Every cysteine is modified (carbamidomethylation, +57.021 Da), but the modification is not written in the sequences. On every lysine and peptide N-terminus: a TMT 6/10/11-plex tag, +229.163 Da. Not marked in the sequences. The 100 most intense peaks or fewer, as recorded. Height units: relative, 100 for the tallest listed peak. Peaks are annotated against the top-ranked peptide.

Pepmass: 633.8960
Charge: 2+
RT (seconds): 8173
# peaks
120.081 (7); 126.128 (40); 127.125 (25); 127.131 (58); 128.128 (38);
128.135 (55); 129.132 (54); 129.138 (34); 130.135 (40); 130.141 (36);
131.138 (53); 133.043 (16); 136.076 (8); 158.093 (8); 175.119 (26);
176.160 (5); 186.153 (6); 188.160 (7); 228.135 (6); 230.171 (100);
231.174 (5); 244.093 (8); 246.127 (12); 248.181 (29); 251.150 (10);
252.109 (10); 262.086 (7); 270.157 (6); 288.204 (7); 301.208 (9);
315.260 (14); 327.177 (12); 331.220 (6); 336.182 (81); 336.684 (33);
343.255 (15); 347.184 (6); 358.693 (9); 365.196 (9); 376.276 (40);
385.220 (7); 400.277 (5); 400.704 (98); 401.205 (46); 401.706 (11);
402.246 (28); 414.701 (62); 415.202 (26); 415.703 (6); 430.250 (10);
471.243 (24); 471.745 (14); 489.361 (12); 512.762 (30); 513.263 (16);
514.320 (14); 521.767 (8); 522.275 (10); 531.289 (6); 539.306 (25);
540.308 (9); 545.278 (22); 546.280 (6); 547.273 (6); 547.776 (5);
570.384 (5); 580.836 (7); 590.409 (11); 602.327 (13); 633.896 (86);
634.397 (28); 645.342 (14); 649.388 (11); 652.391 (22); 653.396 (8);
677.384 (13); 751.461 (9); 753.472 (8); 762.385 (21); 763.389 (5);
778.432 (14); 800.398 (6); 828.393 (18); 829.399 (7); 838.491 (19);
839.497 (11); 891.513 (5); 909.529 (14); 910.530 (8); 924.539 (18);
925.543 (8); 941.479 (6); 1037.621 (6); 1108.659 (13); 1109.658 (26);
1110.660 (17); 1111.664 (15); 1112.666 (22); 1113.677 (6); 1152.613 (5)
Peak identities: intact tag at 230.171; precursor²⁺ at 633.896; reporter ion at 127.131; reporter ion at 128.135; reporter ion at 129.132; reporter ion at 131.138; reporter ion at 126.128; reporter ion at 130.135; y1 at 376.276; reporter ion at 128.128; reporter ion at 130.141; reporter ion at 129.138; precursor²⁺+i at 634.397; reporter ion at 127.125; y6 at 924.539; b1 at 343.255; b5 at 778.432; a1 at 315.260; b3 at 514.320; b4 at 677.384; y2 at 489.361; y3 at 590.409; a4 at 649.388; immonium Y at 136.076; y4 at 753.472; y6+i at 925.543; b2 at 400.277; intact tag+i at 231.174; b6 at 891.513
Proposed peptides:
1. LGNYTLK	0.90
Monoisotopic mass: 1265.7749 Da | Share of listed intensity explained: 43% | Cleavages seen: 6 of 6 | Residues the ladder does not order: none

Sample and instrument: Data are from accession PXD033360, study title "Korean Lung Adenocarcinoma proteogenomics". Sample organism: Homo sapiens. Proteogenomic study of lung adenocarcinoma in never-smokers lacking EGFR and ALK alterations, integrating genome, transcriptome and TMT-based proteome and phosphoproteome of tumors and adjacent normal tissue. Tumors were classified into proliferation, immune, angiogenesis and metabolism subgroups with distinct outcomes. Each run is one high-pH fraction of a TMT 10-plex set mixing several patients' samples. The sample: material: lung tissue; clinical group: never-smoker lung adenocarcinoma without EGFR or ALK alteration; extract: tryptic peptides, high-pH reversed-phase fraction, global proteome; fraction: 23. Digestion of the proteins employed trypsin. How were the spectra acquired? On Q Exactive, using HCD.